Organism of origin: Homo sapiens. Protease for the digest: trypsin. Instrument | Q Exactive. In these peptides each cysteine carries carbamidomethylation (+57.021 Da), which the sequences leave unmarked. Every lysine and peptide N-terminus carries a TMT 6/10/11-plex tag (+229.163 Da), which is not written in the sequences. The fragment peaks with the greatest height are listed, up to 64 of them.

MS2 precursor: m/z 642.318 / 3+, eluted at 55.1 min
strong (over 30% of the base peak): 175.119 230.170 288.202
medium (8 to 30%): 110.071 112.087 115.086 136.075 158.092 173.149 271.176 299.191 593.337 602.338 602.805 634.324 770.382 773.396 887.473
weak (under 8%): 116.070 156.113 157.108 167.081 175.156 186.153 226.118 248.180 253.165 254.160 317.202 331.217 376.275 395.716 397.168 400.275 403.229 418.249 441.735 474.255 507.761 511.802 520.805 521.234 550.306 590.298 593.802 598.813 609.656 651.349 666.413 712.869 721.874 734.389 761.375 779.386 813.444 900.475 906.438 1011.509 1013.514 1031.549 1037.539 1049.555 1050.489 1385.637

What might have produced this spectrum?
1. TSTDRHSLS(+79.97)LDDIR (98%)

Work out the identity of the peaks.
immonium H 110.071, immonium R-NH3 112.087, y1-H2O 157.108, y1-NH3 158.092, y1 175.119, tag ion 230.170, y2-NH3 271.176, y2 288.202, b1 331.217, b5 2+ 395.716, y3 403.229, b2 418.249, b7 2+ 507.761, b9-H3PO4 2+ 598.813, p-H3PO4 3+ 609.656, b4 634.324, b11-H3PO4 2+ 712.869, b12-H3PO4 2+ 770.382, b5-NH3 773.396, y7-H3PO4 813.444, y8-H3PO4 900.475, y9-H3PO4 1037.539

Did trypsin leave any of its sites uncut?
Missed sites: 1, after R5.

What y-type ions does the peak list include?
y1, y2 and y3.

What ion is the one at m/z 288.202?
The identity of the m/z 288.202 peak is y2: the last 2 residues (IR), charge 1+.